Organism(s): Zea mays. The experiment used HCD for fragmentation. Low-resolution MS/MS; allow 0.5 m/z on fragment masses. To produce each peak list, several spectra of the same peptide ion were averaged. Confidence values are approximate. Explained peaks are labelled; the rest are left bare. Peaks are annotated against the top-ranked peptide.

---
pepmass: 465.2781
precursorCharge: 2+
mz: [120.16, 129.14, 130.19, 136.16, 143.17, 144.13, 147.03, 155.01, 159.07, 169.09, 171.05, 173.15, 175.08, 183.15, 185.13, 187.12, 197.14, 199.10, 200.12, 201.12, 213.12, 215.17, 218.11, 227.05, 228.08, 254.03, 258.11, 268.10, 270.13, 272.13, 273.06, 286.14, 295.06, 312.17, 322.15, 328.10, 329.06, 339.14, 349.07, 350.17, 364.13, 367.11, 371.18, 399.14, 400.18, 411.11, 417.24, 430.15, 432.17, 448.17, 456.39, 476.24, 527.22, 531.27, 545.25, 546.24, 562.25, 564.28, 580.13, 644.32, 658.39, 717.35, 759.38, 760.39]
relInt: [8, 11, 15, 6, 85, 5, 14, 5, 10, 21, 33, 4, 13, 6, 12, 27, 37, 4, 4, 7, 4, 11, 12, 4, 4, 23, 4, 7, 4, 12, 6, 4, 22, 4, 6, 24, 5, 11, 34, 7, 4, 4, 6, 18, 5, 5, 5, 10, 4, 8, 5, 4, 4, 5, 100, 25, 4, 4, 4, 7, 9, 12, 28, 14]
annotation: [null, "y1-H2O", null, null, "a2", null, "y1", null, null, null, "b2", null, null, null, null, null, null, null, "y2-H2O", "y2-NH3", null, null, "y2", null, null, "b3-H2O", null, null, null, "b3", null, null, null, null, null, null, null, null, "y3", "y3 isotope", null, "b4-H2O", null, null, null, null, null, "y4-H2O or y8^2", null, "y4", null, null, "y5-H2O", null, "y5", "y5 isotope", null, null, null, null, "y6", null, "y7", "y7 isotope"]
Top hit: AVTIPVMAK - near certain, 99%
Elemental formula: C42H76N10O11S | Calculated mass: 928.5416 Da | Matched intensity: 54% | Residues the ladder does not order: A1-V2